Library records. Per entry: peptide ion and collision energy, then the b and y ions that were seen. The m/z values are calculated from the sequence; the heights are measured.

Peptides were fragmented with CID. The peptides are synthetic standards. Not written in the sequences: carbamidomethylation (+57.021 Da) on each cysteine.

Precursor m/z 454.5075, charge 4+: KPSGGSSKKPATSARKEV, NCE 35
    362.880/3 y10^3+
    429.246/2 b9^2+
    431.243/5 y8^2+
    434.589/2 y12^3+
    479.769/18 y9^2+
    480.935/3 b15^3+
    501.614/2 y15^3+
    523.634/3 b16^3+
    530.625/6 y16^3+
    531.325/7 y4
    543.817/4 y10^2+
    563.814/100 b12^2+
    566.648/7 b17^3+
    601.294/1 b7
    729.389/3 b8
    751.918/4 y15^2+
    795.434/3 y16^2+

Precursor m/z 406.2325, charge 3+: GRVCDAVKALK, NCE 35
    147.113/26 y1
    260.197/11 y2
    279.702/11 y5^2+
    294.632/11 b5^2+
    313.198/21 b3
    315.221/100 y6^2+
    330.150/32 b6^2+
    331.234/37 y3
    372.734/11 y7^2+
    379.684/5 b7^2+
    443.732/16 b8^2+
    459.329/58 y4
    473.229/11 b4
    479.250/53 b9^2+
    502.284/16 y9^2+
    535.792/58 b10^2+
    558.397/37 y5
    580.334/16 y10^2+
    588.256/84 b5
    629.434/5 y6
    659.293/37 b6
    758.361/42 b7

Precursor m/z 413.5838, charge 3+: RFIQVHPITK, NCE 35
    147.113/11 y1
    209.134/3 b3^2+
    229.652/18 y4^2+
    248.160/16 y2
    273.163/5 b4^2+
    298.182/19 y5^2+
    304.177/4 b2
    347.716/4 y6^2+
    361.245/5 y3
    391.227/58 b6^2+
    417.261/8 b3
    439.753/14 b7^2+
    458.297/100 y4
    496.295/25 b8^2+
    541.821/12 y9^2+
    545.319/27 b4
    546.819/38 b9^2+
    595.356/14 y5
    644.388/63 b5
    694.425/6 y6
    781.447/22 b6

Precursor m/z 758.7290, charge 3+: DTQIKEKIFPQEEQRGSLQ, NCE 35
    260.160/2 y2
    345.140/8 b3
    404.214/2 y4
    422.232/2 b7^2+
    458.225/7 b4
    478.774/2 b8^2+
    537.762/1 y9^2+
    552.308/4 b9^2+
    560.315/8 y5
    586.320/100 b5
    600.835/2 b10^2+
    659.823/34 y11^2+
    664.864/3 b11^2+
    688.374/16 y6
    715.362/10 b6
    716.365/7 y12^2+
    729.385/5 b12^2+
    780.412/13 y13^2+
    793.907/4 b13^2+
    817.416/21 y7
    843.457/8 b7
    844.934/19 y14^2+
    857.936/2 b14^2+
    908.981/40 y15^2+
    935.987/6 b15^2+
    946.459/35 y8
    956.541/19 b8
    964.497/5 b16^2+
    965.523/23 y16^2+
    1008.013/13 b17^2+
    1029.553/4 y17^2+
    1064.555/43 b18^2+
    1074.517/12 y9
    1103.609/39 b9
    1171.570/44 y10
    1318.639/7 y11
    1431.723/2 y12

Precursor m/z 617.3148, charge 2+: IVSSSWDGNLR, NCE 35
    213.160/20 b2
    288.203/4 y2
    300.192/15 b3
    387.224/3 b4
    402.246/6 y3
    424.206/4 y7^2+
    459.267/12 y4
    467.723/11 y8^2+
    474.256/10 b5
    511.239/27 y9^2+
    560.773/11 y10^2+
    574.294/61 y5
    660.335/10 b6
    760.374/47 y6
    775.362/5 b7
    832.384/3 b8
    847.406/20 y7
    934.438/17 y8
    946.427/2 b9
    1021.470/100 y9
    1059.510/4 b10
    1120.538/2 y10

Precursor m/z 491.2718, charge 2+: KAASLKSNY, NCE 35
    182.081/21 y1
    200.139/4 b2
    271.176/12 b3
    296.124/4 y2
    343.713/4 b7^2+
    356.187/4 y6^2+
    358.208/8 b4
    383.156/17 y3
    391.706/46 y7^2+
    400.735/58 b8^2+
    471.293/100 b5
    511.251/17 y4
    599.388/21 b6
    624.335/17 y5
    686.420/4 b7
    711.367/12 y6
    782.404/75 y7
    800.462/8 b8
    853.441/88 y8

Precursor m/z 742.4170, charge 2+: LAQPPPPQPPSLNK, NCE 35
    313.187/4 b3
    410.240/1 b4
    489.274/2 y9^2+
    537.801/5 y10^2+
    586.327/100 y11^2+
    650.356/6 y12^2+
    655.377/8 y6
    829.457/5 b8
    977.541/2 y9
    1074.594/6 y10
    1171.647/26 y11

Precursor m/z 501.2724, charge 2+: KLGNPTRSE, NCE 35
    235.092/2 y2
    242.186/7 b2
    255.655/8 b5^2+
    295.151/1 y5^2+
    299.208/3 b3
    352.172/3 y6^2+
    384.230/15 b7^2+
    391.194/4 y3
    413.251/7 b4
    427.746/5 b8^2+
    437.225/19 y8^2+
    492.241/13 y4
    589.294/79 y5
    611.351/2 b6
    703.337/11 y6
    760.358/100 y7
    767.452/1 b7
    873.442/64 y8

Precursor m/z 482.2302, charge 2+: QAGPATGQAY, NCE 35
    182.081/65 y1
    200.103/2 b2
    253.118/37 y2
    257.124/6 b3
    354.177/65 b4
    381.177/6 y3
    425.214/38 b5
    438.198/42 y4
    526.262/41 b6
    539.246/41 y5
    583.283/5 b7
    707.336/6 y7
    711.342/56 b8
    764.357/10 y8
    782.379/100 b9
    835.394/1 y9

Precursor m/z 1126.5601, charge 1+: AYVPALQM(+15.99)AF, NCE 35
    512.217/4 y4
    615.350/3 b6
    625.301/4 y5
    743.409/7 b7
    793.391/100 y7
    890.444/14 b8
    892.460/15 y8
    961.481/32 b9